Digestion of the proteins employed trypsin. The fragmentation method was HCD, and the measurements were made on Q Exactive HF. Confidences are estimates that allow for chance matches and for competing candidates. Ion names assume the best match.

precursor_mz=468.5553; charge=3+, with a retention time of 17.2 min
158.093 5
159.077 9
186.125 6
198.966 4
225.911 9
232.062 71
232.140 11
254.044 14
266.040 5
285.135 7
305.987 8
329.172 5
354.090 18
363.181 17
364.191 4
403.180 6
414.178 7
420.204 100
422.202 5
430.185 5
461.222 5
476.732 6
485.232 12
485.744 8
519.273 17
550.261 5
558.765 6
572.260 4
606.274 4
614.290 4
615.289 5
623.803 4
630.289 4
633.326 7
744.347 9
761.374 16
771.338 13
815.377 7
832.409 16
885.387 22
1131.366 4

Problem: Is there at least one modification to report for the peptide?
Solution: No, none to report.

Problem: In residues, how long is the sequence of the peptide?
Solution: Residue count: 14.

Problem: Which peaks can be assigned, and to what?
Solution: y2 at 232.140, y3 at 363.181, y4 at 420.204, y5 at 519.273, y8 at 761.374, y9 at 832.409, y10^2+ at 485.232, y11^2+ at 558.765, b2 at 159.077, b8 at 771.338, b9 at 885.387, y1-17 at 158.093, y4-17 at 403.180, y8-17 at 744.347, y9-17 at 815.377, y10-17^2+ at 476.732, y11-17^2+ at 550.261, y12-18^2+ at 614.290, b13-18^2+ at 606.274, internal FH at 285.135, internal EFH at 414.178

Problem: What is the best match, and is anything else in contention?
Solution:
1. GTEFHAGANVGMGR, firm

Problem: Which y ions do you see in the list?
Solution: y2, y3, y4, y5, y8, y9, y10 and y11.

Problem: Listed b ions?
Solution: b2, b8 and b9.

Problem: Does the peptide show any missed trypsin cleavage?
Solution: Missed sites: 0.

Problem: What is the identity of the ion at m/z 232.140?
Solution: m/z 232.140 is due to y2, that is, the last 2 residues (GR), charge 1+.